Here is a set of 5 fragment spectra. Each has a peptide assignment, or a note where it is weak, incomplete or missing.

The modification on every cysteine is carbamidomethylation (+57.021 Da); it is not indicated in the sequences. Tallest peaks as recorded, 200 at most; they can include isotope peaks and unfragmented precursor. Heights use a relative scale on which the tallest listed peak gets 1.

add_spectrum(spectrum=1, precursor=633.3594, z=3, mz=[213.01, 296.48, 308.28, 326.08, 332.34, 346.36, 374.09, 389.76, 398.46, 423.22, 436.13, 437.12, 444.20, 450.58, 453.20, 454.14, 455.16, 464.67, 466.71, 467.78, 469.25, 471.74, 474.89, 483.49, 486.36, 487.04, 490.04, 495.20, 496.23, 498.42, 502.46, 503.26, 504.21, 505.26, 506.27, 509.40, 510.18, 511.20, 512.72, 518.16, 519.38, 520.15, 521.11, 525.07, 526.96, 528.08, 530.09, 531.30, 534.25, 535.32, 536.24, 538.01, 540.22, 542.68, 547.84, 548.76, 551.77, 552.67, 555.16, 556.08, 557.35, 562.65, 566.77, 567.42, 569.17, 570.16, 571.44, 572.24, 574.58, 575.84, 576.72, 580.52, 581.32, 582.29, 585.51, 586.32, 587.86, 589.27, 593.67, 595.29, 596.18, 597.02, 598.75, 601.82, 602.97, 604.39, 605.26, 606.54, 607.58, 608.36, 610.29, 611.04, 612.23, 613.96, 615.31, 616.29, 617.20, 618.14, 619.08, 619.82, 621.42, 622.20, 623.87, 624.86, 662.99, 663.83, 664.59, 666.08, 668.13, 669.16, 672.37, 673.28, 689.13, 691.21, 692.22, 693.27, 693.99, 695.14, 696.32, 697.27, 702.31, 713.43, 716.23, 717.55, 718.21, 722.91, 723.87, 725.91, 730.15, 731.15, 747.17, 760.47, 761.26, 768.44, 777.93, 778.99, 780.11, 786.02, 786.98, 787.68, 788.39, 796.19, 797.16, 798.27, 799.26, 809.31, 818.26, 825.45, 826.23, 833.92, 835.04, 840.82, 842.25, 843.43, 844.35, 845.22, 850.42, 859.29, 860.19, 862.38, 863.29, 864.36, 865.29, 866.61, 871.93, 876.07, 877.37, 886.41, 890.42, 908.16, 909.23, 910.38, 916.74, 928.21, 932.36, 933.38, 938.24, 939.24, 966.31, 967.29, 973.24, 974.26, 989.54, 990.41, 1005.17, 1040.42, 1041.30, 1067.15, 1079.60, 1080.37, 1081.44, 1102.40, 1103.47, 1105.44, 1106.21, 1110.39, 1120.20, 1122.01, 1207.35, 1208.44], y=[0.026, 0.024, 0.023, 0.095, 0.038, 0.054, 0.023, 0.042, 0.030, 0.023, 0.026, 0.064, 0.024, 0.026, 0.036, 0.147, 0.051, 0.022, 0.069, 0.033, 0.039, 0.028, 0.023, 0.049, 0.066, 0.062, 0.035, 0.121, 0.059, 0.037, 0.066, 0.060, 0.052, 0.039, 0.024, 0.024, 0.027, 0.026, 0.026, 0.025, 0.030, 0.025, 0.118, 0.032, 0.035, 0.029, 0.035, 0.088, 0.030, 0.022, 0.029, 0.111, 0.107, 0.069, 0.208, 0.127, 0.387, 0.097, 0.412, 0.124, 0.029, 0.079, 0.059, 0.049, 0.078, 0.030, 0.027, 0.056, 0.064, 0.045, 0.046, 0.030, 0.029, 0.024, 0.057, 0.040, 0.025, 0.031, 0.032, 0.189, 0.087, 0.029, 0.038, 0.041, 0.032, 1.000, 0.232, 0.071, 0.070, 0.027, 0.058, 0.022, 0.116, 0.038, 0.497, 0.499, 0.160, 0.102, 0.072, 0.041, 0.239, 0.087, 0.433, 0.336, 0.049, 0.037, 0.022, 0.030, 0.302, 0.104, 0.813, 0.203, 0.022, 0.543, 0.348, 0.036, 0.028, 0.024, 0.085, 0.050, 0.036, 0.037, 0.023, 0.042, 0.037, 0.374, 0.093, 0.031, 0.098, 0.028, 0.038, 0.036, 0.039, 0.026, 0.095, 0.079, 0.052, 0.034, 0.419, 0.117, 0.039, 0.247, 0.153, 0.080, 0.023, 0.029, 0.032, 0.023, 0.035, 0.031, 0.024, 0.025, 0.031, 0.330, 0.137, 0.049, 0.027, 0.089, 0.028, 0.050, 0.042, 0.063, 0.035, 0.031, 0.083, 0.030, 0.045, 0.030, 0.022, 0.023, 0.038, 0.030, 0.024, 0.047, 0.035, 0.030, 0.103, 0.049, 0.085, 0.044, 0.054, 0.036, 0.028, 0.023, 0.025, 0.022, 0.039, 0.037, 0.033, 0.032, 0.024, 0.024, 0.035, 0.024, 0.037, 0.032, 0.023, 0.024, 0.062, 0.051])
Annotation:
m/z 604.39: y12²⁺
m/z 672.37: b14²⁺
m/z 691.21: b7
m/z 616.29: b13²⁺
m/z 786.98: b16²⁺
m/z 555.16: y5
m/z 551.77: b12²⁺
m/z 722.91: b15²⁺
m/z 843.43: b17²⁺
m/z 668.13: y6
m/z 796.19: y7
m/z 595.29: y12-H2O²⁺
m/z 797.16: y7 M+1
m/z 454.14: y4
m/z 556.08: y5 M+1
m/z 495.20: b5 or b11²⁺
m/z 538.01: y5-NH3
m/z 669.16: y6 M+1
m/z 777.93: b16-H2O²⁺
m/z 326.08: y3
m/z 966.31: y9
m/z 871.93: b18²⁺
m/z 455.16: y4 M+1
m/z 967.29: y9 M+1
m/z 788.39: b8
m/z 932.36: b10
m/z 1110.39: y11
m/z 213.01: y2
Plausible peptides: {"AGRPIPVPGSGLQITQLGH": "high, 99%"}
Mods: none | Peptide ends: one end was not made by the enzyme

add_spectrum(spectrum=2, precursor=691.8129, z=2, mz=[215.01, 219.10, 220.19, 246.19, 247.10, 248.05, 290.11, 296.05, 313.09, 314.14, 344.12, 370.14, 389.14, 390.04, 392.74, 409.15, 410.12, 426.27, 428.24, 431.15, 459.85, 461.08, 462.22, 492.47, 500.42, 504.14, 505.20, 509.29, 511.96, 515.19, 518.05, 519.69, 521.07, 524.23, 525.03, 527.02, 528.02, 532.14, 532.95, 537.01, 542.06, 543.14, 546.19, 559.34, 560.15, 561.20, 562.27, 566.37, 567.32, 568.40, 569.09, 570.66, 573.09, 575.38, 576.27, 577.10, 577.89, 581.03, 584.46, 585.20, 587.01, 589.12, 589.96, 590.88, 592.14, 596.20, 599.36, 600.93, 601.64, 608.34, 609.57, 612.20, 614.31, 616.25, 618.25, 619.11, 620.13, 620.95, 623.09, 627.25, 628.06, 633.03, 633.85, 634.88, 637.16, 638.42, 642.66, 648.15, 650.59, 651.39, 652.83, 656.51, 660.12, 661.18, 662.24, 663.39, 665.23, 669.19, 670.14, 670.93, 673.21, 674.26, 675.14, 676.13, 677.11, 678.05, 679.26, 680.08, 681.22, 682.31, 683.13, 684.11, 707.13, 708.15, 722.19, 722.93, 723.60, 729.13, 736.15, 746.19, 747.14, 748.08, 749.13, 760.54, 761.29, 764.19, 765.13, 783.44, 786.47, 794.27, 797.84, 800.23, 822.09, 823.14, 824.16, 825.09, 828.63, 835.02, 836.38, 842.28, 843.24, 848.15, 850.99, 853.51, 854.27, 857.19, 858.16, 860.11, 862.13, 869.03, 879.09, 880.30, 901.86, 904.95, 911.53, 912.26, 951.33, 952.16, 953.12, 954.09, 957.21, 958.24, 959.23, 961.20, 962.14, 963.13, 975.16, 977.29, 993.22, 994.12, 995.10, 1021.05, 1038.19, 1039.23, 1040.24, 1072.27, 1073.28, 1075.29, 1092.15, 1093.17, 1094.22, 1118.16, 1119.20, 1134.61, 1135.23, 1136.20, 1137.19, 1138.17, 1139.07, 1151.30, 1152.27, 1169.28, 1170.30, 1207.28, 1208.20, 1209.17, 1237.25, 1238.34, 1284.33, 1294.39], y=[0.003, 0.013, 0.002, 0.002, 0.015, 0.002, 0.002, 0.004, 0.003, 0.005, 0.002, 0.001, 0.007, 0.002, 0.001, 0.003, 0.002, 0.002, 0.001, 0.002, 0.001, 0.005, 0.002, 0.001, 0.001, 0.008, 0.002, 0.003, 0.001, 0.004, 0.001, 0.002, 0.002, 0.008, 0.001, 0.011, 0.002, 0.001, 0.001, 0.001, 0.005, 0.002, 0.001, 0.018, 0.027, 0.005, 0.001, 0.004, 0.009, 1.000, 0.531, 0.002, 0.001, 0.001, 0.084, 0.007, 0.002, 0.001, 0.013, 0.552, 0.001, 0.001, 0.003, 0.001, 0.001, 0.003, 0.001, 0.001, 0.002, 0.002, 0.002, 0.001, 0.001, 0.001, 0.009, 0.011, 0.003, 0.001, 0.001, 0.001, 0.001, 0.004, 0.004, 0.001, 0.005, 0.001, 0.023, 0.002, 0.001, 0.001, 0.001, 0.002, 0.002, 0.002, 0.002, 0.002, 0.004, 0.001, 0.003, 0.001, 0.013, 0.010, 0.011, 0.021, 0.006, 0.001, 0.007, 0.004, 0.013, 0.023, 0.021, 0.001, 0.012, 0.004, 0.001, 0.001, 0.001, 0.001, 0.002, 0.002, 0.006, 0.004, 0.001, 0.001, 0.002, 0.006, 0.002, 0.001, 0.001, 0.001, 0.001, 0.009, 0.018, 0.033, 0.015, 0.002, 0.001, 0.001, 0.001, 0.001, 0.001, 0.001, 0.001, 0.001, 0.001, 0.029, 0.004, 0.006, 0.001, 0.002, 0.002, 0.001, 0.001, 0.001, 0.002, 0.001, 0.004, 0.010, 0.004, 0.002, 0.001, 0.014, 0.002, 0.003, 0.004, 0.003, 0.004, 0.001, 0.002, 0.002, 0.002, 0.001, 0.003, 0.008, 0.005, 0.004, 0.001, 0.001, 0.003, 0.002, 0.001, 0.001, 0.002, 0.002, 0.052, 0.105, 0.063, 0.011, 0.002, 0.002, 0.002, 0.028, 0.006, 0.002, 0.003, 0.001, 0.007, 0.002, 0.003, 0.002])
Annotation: no assignments
Plausible peptides: no peptide assigned

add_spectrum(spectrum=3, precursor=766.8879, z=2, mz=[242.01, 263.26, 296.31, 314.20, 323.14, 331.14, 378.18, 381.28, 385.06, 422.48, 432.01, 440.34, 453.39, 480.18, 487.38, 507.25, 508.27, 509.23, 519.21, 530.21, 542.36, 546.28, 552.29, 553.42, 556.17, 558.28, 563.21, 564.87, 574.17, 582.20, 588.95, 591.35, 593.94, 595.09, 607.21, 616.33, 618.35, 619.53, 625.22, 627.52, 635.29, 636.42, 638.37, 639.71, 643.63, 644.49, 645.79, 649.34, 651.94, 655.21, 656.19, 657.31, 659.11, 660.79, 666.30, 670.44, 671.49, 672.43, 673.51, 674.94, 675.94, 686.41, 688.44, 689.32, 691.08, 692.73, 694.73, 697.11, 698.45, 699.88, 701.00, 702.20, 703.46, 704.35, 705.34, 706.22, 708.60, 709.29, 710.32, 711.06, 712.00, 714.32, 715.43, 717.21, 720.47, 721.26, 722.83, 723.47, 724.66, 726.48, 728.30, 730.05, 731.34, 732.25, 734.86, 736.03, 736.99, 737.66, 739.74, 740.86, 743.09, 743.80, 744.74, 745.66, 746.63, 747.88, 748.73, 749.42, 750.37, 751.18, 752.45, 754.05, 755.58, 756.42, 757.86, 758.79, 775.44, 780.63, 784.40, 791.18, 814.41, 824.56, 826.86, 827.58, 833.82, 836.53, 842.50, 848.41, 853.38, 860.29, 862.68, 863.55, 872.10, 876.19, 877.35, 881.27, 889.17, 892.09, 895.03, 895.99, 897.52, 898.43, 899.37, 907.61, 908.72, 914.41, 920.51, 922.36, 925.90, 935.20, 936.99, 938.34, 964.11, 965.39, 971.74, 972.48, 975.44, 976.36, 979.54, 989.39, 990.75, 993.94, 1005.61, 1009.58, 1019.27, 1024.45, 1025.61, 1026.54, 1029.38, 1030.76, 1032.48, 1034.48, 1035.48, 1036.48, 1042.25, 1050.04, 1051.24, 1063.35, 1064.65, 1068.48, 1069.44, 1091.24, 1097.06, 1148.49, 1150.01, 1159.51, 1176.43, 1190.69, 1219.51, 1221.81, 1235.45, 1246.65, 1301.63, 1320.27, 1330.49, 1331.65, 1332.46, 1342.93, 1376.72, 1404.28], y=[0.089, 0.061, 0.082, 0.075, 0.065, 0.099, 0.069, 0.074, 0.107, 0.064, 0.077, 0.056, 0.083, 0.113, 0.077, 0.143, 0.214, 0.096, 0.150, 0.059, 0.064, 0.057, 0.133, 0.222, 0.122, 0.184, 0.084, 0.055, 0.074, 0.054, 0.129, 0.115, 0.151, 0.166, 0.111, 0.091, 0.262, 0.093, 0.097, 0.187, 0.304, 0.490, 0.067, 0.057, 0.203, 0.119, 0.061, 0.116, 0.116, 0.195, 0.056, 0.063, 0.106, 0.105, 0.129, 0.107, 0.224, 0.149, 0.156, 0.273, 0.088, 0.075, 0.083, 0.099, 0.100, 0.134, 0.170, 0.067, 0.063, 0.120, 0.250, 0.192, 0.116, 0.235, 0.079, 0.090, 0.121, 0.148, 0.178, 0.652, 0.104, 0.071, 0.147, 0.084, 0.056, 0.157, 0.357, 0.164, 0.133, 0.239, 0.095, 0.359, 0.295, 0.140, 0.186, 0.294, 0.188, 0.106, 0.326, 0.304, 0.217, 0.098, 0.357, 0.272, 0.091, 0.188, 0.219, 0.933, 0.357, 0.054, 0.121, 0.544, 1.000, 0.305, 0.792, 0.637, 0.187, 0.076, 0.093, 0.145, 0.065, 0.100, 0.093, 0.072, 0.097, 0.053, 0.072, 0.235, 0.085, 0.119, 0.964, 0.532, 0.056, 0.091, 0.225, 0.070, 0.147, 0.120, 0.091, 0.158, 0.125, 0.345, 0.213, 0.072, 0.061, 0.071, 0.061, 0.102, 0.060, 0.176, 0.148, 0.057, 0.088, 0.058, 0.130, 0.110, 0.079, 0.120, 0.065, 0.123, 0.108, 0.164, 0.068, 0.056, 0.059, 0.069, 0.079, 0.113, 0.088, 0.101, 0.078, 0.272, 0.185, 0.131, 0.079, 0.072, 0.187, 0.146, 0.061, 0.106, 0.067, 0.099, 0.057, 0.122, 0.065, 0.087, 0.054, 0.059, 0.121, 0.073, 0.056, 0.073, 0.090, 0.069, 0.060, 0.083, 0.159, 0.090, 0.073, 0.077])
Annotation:
m/z 757.86: precursor-H2O²⁺
m/z 636.42: y5
m/z 898.43: y7
m/z 635.29: b6
m/z 508.27: y4
m/z 899.37: y7 M+1
m/z 897.52: b8
m/z 1148.49: y9
m/z 1219.51: y10
m/z 385.06: b4
m/z 509.23: y4 M+1
m/z 1301.63: b11
m/z 1025.61: b9
m/z 314.20: b3
Plausible peptides: {"AIEALHN(+0.98)FQFEGR": "low, 50%", "AIEALHNFQFEGR picked at isotope +1": "low, 40%"}
The extra dalton could be deamidation or an isotope peak.

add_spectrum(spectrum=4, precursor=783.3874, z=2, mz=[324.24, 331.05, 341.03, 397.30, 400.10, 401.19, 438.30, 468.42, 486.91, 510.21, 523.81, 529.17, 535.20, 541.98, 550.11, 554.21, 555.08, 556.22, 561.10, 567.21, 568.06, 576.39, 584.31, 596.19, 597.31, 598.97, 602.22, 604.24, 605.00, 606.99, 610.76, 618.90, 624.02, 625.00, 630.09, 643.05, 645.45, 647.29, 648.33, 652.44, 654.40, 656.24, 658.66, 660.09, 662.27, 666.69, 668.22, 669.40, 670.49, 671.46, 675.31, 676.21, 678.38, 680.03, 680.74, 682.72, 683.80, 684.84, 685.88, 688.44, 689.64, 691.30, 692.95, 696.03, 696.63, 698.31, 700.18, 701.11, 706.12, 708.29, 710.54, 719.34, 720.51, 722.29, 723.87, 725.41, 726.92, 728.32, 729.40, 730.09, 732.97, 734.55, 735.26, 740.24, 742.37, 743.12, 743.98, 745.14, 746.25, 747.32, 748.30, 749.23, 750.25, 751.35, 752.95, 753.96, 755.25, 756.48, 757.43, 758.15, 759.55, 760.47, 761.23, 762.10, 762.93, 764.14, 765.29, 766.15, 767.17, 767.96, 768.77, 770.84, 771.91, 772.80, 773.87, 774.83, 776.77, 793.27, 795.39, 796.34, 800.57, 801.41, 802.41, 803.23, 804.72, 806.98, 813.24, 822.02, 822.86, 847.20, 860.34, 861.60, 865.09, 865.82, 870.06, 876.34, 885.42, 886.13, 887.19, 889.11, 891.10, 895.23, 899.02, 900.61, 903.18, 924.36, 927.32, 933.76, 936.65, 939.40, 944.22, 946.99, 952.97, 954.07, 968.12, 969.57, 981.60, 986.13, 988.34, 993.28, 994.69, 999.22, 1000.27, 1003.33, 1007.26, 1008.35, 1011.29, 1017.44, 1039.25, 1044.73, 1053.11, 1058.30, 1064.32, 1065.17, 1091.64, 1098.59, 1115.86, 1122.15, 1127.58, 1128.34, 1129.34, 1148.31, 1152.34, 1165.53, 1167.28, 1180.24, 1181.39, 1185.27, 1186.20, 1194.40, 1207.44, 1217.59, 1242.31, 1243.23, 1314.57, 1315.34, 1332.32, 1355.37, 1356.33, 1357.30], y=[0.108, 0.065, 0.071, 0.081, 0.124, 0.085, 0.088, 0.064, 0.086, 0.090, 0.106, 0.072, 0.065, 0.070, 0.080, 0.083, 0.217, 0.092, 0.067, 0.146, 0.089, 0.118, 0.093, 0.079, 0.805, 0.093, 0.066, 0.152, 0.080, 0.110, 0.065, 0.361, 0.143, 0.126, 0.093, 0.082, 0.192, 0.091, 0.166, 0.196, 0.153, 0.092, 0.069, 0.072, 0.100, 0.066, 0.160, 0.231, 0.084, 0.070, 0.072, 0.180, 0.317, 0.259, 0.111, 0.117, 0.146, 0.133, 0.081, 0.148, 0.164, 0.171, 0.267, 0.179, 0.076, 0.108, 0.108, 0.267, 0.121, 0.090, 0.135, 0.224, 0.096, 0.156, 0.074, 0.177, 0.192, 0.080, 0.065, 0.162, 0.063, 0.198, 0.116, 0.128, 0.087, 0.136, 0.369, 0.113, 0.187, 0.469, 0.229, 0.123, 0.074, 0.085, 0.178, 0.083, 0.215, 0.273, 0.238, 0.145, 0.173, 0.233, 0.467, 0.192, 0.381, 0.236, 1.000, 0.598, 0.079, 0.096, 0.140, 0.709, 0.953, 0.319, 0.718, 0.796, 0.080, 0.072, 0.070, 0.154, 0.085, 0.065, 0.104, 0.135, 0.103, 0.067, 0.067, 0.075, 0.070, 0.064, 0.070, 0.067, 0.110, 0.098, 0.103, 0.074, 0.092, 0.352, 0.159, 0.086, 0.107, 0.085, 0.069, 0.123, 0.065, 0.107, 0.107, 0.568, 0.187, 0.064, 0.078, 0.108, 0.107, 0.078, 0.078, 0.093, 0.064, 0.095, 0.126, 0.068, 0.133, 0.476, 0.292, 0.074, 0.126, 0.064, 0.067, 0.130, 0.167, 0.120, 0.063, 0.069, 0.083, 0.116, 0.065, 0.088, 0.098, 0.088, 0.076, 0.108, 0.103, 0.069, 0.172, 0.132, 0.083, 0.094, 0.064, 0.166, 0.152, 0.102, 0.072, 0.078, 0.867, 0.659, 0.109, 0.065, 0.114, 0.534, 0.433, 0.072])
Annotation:
m/z 1242.31: y12
m/z 1243.23: y12 M+1
m/z 1355.37: y13
m/z 999.22: y9
m/z 1356.33: y13 M+1
m/z 886.13: y8
m/z 678.38: y13²⁺
m/z 1000.27: y9 M+1
m/z 555.08: y5
m/z 1185.27: y11
m/z 887.19: y8 M+1
m/z 1186.20: y11 M+1
m/z 567.21: b6
m/z 1332.32: b13
m/z 1128.34: y10
m/z 556.22: y5 M+1
m/z 795.39: b8
m/z 993.28: b10-H2O
m/z 1011.29: b10
Plausible peptides: {"PLLGGELDSESAYSK": "high, 99%"}
Mods: none

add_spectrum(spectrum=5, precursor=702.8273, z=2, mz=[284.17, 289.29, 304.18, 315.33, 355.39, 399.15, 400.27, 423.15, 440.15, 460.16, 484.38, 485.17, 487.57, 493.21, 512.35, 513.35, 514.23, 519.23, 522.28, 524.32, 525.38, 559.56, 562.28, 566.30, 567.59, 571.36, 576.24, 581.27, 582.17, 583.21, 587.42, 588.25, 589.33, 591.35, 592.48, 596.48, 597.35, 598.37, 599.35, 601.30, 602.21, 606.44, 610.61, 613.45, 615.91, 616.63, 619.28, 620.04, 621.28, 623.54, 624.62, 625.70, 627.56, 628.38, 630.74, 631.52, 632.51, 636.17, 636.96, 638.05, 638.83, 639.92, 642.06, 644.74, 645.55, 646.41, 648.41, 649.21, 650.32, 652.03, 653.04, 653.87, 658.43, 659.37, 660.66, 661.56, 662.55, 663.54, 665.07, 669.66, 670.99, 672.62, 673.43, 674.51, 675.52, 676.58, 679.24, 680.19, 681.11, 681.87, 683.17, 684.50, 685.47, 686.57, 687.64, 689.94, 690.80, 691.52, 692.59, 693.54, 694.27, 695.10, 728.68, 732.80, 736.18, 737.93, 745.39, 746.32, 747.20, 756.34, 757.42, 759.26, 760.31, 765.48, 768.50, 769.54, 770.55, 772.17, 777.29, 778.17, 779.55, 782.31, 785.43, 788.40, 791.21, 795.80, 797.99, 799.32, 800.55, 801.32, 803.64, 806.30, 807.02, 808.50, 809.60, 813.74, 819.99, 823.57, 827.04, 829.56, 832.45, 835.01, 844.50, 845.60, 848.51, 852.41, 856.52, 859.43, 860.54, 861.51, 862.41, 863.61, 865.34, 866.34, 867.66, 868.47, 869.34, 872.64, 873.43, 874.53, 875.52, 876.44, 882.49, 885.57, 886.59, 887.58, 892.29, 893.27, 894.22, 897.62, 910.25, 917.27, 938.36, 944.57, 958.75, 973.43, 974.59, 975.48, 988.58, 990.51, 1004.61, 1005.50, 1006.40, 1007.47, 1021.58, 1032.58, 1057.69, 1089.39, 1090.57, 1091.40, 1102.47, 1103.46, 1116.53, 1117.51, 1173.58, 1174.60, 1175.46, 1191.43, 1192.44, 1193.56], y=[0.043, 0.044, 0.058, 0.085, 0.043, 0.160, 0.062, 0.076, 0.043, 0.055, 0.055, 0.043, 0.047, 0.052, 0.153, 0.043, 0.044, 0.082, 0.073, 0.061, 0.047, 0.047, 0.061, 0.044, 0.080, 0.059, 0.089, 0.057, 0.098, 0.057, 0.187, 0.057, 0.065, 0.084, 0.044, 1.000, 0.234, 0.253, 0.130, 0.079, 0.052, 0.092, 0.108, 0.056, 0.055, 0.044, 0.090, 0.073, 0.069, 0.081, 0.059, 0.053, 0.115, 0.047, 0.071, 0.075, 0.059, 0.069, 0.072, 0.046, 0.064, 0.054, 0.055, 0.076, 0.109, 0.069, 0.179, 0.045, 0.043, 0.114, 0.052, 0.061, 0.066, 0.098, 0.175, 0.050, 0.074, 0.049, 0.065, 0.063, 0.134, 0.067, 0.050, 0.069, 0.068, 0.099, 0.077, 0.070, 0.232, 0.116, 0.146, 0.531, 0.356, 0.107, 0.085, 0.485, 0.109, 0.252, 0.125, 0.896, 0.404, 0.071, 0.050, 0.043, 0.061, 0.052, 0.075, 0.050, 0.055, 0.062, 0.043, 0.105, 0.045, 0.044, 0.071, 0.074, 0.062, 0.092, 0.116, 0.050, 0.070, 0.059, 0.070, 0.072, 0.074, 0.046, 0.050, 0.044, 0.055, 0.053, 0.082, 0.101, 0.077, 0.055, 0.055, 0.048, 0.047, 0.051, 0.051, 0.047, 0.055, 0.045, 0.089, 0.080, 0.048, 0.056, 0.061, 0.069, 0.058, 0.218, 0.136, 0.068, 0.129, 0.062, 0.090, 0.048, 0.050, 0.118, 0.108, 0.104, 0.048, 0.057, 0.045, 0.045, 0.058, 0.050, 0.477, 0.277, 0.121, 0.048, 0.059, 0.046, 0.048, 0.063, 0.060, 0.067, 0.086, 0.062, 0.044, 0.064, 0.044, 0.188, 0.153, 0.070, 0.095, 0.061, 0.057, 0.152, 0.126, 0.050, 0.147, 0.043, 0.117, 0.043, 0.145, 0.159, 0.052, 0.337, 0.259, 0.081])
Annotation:
m/z 596.48: y9²⁺
m/z 693.54: precursor-H2O²⁺
m/z 892.29: y7
m/z 694.27: precursor-NH3²⁺
m/z 1191.43: y9
m/z 893.27: y7 M+1
m/z 1192.44: y9 M+1
m/z 1005.50: y8
m/z 648.41: y5
m/z 399.15: b3
m/z 512.35: b4
m/z 1006.40: y8 M+1
m/z 777.29: y6
m/z 759.26: y6-H2O
m/z 519.23: y4
m/z 756.34: b6
m/z 400.27: b3 M+1
m/z 778.17: y6 M+1
m/z 649.21: y5 M+1
m/z 513.35: b4 M+1
Plausible peptides: {"IVWLDEEDNDR picked at isotope +1": "high, 99%"}
Mods: none

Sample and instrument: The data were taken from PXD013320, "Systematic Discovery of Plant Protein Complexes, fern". The origin of the sample is Ceratopteris richardii. Digest: trypsin. Spectra were acquired on Orbitrap Fusion. Fragment masses are of low resolution, good to about 0.5 m/z.